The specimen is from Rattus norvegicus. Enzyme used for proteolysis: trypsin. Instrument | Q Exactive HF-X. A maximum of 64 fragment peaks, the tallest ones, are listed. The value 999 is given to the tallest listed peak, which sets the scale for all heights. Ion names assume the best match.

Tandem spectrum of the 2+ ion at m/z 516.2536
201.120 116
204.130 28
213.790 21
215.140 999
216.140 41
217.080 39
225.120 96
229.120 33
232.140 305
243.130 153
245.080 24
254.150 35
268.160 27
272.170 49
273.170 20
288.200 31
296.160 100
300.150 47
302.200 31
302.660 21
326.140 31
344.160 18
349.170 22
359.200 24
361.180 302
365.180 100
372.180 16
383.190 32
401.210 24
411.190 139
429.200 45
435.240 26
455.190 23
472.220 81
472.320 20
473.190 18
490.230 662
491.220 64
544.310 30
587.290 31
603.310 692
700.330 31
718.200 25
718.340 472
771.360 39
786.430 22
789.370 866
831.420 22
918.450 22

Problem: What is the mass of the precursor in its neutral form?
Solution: Evaluating 2 × (m/z − 1.00728) gives 1030.493 Da.

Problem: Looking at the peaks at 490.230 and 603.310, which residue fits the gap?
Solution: The gap amounts to 113.080; the matching residue is leucine or isoleucine (L/I) at residue mass 113.084.

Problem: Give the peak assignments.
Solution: y2+ = 232.140, y3+ = 361.180, y4+ = 490.230, y5+ = 603.310, y6+ = 718.340, y7+ = 789.370, b2+ = 243.130, b4+ = 429.200, y3-NH3+ = 344.160, y4-H2O+ = 472.220, y4-NH3+ = 473.190, y6-H2O+ = 700.330, y7-H2O+ = 771.360, b2-H2O+ = 225.120, b3-H2O+ = 296.160, b4-H2O+ = 411.190, a2+ = 215.140, int. DI = 229.120

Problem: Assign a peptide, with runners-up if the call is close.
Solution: EIADIEEGR (almost certain, 99%)

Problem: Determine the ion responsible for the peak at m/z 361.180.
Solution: The ion at m/z 361.180 is y3+, corresponding to the last 3 residues (EGR), charge 1+.

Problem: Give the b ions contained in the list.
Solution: b2 and b4.

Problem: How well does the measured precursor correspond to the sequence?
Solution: Using the theoretical m/z of 516.2538, one obtains an error of -0.4 ppm.